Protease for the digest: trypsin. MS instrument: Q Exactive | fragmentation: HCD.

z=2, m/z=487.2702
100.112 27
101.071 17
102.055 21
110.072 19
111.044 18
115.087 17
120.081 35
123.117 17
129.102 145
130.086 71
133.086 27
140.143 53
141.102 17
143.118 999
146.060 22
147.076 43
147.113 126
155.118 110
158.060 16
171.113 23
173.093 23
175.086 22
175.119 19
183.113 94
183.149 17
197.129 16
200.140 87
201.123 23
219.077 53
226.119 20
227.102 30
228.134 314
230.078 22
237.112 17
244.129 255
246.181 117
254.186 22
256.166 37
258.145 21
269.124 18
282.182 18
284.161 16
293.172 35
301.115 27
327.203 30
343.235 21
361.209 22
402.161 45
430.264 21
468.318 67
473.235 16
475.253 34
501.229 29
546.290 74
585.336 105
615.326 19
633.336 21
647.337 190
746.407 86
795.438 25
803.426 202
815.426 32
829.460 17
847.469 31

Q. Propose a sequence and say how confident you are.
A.
- [+57.0215]-LGVTANDVK - 0.85

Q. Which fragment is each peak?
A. y1-H2O+ (129.102), y1-NH3+ (130.086), a1+ (143.118), y1+ (147.113), b1+ (171.113), int(TA) (173.093), int(VT-H2O) (183.113), a2+ (200.140), int(VT) (201.123), b2+ (228.134), int(ND) (230.078), y2+ (246.181), int(GVT) (258.145), int(AND) (301.115), b3+ (327.203), y3+ (361.209), int(TAND) (402.161), y4+ (475.253), y5+ (546.290), y6+ (647.337), y7+ (746.407), y8+ (803.426)

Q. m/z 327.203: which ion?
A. Peak at m/z 327.203, assigned b3+: the first 3 residues (LGV), charge 1+.

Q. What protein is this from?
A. Malate dehydrogenase, cytoplasmic (MDH1, P40925), residues 171 to 179.

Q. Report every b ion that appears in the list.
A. b1, b2 and b3.

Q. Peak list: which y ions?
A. y1, y2, y3, y4, y5, y6, y7 and y8.